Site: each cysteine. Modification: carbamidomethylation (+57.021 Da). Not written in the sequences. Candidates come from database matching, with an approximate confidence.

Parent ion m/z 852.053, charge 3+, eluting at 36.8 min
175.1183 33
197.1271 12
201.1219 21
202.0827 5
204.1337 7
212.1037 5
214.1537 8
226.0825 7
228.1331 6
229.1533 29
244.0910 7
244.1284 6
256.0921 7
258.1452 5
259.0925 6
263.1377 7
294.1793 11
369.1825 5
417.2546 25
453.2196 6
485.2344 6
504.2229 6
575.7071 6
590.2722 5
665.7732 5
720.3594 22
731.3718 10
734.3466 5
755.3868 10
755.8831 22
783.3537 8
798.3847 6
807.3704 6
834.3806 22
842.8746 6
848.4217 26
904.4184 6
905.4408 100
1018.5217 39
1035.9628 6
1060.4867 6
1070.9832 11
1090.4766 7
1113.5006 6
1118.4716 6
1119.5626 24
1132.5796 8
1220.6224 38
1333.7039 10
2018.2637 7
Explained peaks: 175.1183 [y(1)]; 226.0825 [int EN-H2O]; 228.1331 [int LGG]; 244.0910 [int EN]; 417.2546 [y(4)]; 453.2196 [y(10)++]; 485.2344 [b(5)]; 720.3594 [y(7)]; 848.4217 [y(9)]; 904.4184 [y(19)++]; 905.4408 [y(10)]; 1018.5217 [y(11)]; 1070.9832 [y(22)++]; 1119.5626 [y(12)]; 1220.6224 [y(13)]; 1333.7039 [y(14)]
Proposed peptide: AVENAM[Oxidation]DGCDAAITTLGGATSDGGKR
Certainty: fairly confident, 90%
Molecular formula: C100H168N32O42S2; Calculated mass: 2553.1435 Da; Share of listed intensity explained: 55%; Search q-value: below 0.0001; Order not fixed by the main ion series: A1-N4, M6-D7, G8-A12, G18-A19, T20-D22, G23-K25

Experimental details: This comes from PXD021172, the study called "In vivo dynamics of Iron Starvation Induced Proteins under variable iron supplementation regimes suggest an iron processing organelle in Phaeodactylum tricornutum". Source species: Phaeodactylum tricornutum. Recorded for this sample: material: cells. Protein cleavage by trypsin. Instrument used: Q Exactive Plus.